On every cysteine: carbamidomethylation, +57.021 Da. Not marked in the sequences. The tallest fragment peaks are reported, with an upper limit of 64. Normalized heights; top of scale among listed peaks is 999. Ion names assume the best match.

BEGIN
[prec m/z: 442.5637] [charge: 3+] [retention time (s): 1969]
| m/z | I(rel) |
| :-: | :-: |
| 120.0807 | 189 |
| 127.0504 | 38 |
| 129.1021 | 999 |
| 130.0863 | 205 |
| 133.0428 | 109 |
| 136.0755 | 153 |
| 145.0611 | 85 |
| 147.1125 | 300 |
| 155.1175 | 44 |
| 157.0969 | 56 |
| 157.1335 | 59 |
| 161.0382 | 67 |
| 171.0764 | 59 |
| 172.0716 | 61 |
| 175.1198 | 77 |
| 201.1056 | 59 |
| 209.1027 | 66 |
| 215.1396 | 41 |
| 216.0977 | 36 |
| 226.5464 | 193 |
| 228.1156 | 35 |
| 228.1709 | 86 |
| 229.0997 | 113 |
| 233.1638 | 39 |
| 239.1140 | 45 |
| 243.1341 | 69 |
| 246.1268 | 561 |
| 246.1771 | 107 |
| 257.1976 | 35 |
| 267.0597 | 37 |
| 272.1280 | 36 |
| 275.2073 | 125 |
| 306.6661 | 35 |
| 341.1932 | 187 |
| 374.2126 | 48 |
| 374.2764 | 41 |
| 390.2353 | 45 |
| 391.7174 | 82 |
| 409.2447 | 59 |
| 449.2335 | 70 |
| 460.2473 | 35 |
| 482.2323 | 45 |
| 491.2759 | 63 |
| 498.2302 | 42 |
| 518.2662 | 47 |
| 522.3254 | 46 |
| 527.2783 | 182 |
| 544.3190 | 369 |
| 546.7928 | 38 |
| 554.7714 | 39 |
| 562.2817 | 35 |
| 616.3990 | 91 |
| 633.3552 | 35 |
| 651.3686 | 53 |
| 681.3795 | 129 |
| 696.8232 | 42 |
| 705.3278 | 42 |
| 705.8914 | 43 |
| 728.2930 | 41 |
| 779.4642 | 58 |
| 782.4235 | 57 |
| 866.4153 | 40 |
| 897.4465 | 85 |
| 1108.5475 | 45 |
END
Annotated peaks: 129.10: y1-H2O+, 130.09: y1-NH3+, 136.08: imm(Y), 147.11: y1+, 216.10: b2+, 228.17: y2-H2O+, 246.18: y2+, 390.24: y6++, 409.24: y3+, 491.28: y8++, 522.33: y4+, 546.79: y9-H2O++, 633.36: y5-H2O+, 651.37: y5+, 779.46: y6+
Peptide: NTEAMKELYVK
Confidence in the match: 99%
PTMs: none | Elemental formula: C58H96N14O19S | Precursor error: -0.3 ppm | Cleavages seen: 8 of 10 | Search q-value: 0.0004 | Protein match: Uncharacterized protein involved in exopolysaccharide biosynthesis (Ferpe_0101, H9U9S0) | Protein positions: 493-503 | Taxon: Fervidobacterium pennivorans | Precursor neutral mass: 1324.669 Da | Residues whose order the peaks leave open: N1-T2, A4-M5
Probable co-eluting peptide: CIGVDTHGLAQR, 3+, precursor 442.89. Ions: 175.12: y1+, 374.21: y3+, 544.32: y5+, 681.38: y6+, 782.42: y7+, 897.45: y8+

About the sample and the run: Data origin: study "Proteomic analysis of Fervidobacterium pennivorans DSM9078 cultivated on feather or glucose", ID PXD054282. Source species: Fervidobacterium pennivorans DSM 9078. Sample conditions: strain: DSM 9078; genome: CP003260. Enzymatic digestion was performed using trypsin. Mass spectrometer used: Orbitrap Exploris 480.